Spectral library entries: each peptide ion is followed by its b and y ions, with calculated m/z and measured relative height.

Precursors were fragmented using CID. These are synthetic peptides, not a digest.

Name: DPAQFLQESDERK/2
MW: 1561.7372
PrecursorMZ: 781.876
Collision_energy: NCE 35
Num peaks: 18
303.214 1 y2
412.183 1 b4
432.257 5 y3
559.251 3 b5
634.315 3 y5
640.318 4 y10++
672.335 3 b6
675.836 6 y11++
724.362 100 y12++
763.358 5 y6
800.394 1 b7
891.417 5 y7
929.436 2 b8
1004.501 5 y8
1016.468 2 b9
1131.495 2 b10
1151.569 6 y9
1279.628 2 y10

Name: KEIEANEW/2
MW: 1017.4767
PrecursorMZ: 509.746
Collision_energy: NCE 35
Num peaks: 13
205.097 39 y1
258.145 2 b2
334.140 9 y2
371.229 24 b3
407.701 7 b7++
448.183 17 y3
500.271 23 b4
519.220 7 y4
571.309 28 b5
648.262 16 y5
685.352 16 b6
761.346 4 y6
814.394 100 b7

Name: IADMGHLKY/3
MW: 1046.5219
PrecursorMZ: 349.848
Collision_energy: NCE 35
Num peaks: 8
182.081 3 y1
185.128 6 b2
300.155 1 b3
374.694 10 y6++
423.260 4 y3
432.208 52 y7++
467.726 100 y8++
617.341 2 y5

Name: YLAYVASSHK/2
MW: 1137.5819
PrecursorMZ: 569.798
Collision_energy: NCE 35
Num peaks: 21
277.155 31 b2
284.172 4 y2
314.674 2 y6++
348.192 19 b3
371.204 5 y3
396.206 4 y7++
431.725 40 y8++
458.236 16 y4
488.267 17 y9++
496.745 6 b9++
511.255 17 b4
529.273 48 y5
610.324 15 b5
628.341 44 y6
681.361 9 b6
768.393 6 b7
791.405 76 y7
855.425 1 b8
862.442 100 y8
975.526 5 y9
992.484 6 b9

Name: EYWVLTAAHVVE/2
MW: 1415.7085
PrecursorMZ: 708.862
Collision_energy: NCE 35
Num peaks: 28
247.129 9 y2
293.113 2 b2
346.197 2 y3
363.693 2 y7++
420.235 2 y8++
469.769 1 y9++
479.193 9 b3
483.256 11 y4
536.267 19 b9++
554.293 18 y5
562.809 14 y10++
578.261 26 b4
585.801 57 b10++
625.330 29 y6
635.335 100 b11++
644.340 14 y11++
691.345 65 b5
726.378 24 y7
792.393 14 b6
839.462 28 y8
863.430 11 b7
934.467 8 b8
938.531 15 y9
1071.526 16 b9
1124.610 6 y10
1170.594 77 b10
1269.663 48 b11
1287.673 1 y11

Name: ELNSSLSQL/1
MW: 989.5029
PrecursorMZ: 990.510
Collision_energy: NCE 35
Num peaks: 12
347.193 3 y3
357.177 2 b3
444.209 3 b4
460.277 7 y4
531.241 8 b5
547.309 9 y5
634.341 14 y6
644.325 38 b6
731.357 31 b7
748.384 26 y7
859.416 100 b8
861.468 4 y8

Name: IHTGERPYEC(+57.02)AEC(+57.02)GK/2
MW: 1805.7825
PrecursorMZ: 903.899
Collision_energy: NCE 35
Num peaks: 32
352.198 7 b3
364.165 38 y3
493.208 16 y4
538.262 9 b5
564.245 15 y5
622.280 3 b10++
635.271 2 y10++
657.798 11 b11++
694.363 44 b6
699.792 2 y11++
722.320 14 b12++
724.275 45 y6
728.303 7 y12++
778.827 100 y13++
791.416 2 b7
802.335 39 b13++
830.846 51 b14++
847.357 53 y14++
853.318 19 y7
954.479 15 b8
1016.381 2 y8
1083.522 54 b9
1113.434 43 y9
1243.552 10 b10
1269.535 26 y10
1314.590 25 b11
1398.578 2 y11
1443.632 79 b12
1455.599 18 y12
1556.647 33 y13
1603.663 5 b13
1660.684 3 b14

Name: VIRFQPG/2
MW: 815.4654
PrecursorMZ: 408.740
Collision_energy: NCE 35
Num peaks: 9
173.092 63 y2
213.160 5 b2
322.698 5 b5++
369.261 4 b3
371.224 12 b6++
448.219 2 y4
516.329 2 b4
604.320 13 y5
644.388 100 b5